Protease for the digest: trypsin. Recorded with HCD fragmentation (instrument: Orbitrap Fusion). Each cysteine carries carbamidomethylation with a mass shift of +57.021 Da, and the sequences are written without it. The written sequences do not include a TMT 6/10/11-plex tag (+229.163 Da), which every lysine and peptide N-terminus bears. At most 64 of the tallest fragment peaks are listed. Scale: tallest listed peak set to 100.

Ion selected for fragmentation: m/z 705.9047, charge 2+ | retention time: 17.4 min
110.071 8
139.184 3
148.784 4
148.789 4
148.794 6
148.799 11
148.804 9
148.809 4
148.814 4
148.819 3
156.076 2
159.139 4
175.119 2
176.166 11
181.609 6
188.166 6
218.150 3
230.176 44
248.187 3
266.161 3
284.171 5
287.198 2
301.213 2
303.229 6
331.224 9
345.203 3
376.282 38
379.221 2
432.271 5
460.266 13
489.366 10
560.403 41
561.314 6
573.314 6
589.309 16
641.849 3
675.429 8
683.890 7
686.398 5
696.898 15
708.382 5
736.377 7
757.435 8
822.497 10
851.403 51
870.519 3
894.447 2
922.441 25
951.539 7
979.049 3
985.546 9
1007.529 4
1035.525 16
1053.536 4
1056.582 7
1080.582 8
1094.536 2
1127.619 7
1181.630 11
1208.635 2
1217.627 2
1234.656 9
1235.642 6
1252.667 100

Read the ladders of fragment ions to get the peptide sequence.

The neutral mass calculated from the precursor m/z 705.9047 and charge 2+ is 1409.795 Da.

y series, reading in from the C-terminus, initial value water plus a proton (19.018):
y1 376.282: +357.264 = K(+229.16)
y2 489.366: +113.084 = L/I
y3 560.403: +71.037 = A
y4 675.429: +115.026 = D
y5 822.497: +147.068 = F
y6 951.539: +129.042 = E
y7 1080.582: +129.043 = E
Step from the final y ion to the whole peptide (MH+): 330.22 = T with the terminal +229.16

b-ion series, N-terminus onward, starting at 1.007 (a proton):
b1 331.224: +330.217 = T with the terminal +229.16
b2 460.266: +129.042 = E
b3 589.309: +129.043 = E
b4 736.377: +147.068 = F
b5 851.403: +115.026 = D
b6 922.441: +71.038 = A
b7 1035.525: +113.084 = L/I
Between the last b ion and the whole peptide (MH+ - H2O): 357.27 = K(+229.16)

The matching peptide is TEEFDAIK; 1409.781 Da is its calculated mass. The steps do not tell L from I, so the letters chosen there are not shown by the ladders.

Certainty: 99%
Fragment assignments: 851.403 [b5], 560.403 [y3], 376.282 [y1], 922.441 [b6], 589.309 [b3], 1035.525 [b7], 696.898 [precursor-H2O++], 460.266 [b2], 822.497 [y5], 489.366 [y2], 331.224 [b1], 675.429 [y4], 1080.582 [y7], 951.539 [y6], 736.377 [b4], 561.314 [a3], 303.229 [a1], 432.271 [a2], 708.382 [a4], 1007.529 [a7], 894.447 [a6]